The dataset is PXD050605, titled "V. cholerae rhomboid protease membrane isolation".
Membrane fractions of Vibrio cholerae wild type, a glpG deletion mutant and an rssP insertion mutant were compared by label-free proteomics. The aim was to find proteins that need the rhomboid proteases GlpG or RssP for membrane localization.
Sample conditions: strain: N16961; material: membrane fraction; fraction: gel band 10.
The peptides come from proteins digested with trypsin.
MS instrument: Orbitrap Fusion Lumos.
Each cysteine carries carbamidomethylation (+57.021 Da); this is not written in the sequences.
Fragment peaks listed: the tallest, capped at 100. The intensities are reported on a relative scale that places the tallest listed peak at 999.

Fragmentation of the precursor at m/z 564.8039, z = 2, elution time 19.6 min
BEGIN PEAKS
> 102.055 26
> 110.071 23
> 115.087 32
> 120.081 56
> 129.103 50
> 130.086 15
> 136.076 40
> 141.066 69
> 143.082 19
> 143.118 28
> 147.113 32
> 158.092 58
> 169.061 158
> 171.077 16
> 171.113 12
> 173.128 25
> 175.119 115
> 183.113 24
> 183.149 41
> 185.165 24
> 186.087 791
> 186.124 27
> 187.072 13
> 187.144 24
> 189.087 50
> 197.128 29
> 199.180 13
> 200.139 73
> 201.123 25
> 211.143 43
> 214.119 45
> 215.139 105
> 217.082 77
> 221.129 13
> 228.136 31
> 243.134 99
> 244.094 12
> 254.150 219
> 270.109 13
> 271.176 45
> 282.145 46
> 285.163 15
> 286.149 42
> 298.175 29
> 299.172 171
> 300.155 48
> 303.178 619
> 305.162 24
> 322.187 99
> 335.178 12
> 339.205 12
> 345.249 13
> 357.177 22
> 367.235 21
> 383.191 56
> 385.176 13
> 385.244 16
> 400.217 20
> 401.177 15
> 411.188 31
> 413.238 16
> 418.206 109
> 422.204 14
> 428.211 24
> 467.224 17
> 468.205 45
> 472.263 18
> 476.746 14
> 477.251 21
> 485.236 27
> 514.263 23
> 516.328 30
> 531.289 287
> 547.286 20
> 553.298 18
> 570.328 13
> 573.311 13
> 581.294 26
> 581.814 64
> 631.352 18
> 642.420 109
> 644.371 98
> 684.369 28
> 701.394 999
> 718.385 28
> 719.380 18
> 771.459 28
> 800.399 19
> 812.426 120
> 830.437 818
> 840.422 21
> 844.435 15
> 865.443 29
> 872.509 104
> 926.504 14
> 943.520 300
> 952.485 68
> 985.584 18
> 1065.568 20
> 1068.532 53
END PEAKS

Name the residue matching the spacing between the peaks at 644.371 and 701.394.
gap=57.023; residue=glycine (G); residue mass=57.021

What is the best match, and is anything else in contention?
{"ANIEGIIDQR": "99%"}

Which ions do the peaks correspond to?
102.055 = immonium E; 143.118 = internal GI-CO; 158.092 = a(2); 169.061 = b(2)-NH3; 171.113 = internal GI; 175.119 = y(1); 186.087 = b(2); 187.072 = internal EG; 200.139 = internal NI-CO; 215.139 = internal IE-CO; 228.136 = internal NI; 243.134 = internal IE; 244.094 = internal DQ; 271.176 = a(3); 282.145 = b(3)-NH3; 286.149 = y(2)-NH3; 299.172 = b(3); 300.155 = internal IEG; 303.178 = y(2); 357.177 = internal NIE; 400.217 = a(4); 401.177 = y(3)-NH3; 411.188 = b(4)-NH3; 413.238 = internal IEGI; 418.206 = y(3); 428.211 = b(4); 467.224 = b(5)-H2O; 468.205 = b(5)-NH3; 472.263 = y(8)^2+; 485.236 = b(5); 514.263 = y(4)-NH3; 531.289 = y(4); 581.294 = b(6)-NH3; 644.371 = y(5); 684.369 = y(6)-NH3; 701.394 = y(6); 812.426 = y(7)-H2O; 830.437 = y(7); 943.520 = y(8)

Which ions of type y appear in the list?
y1, y2, y3, y4, y5, y6, y7 and y8.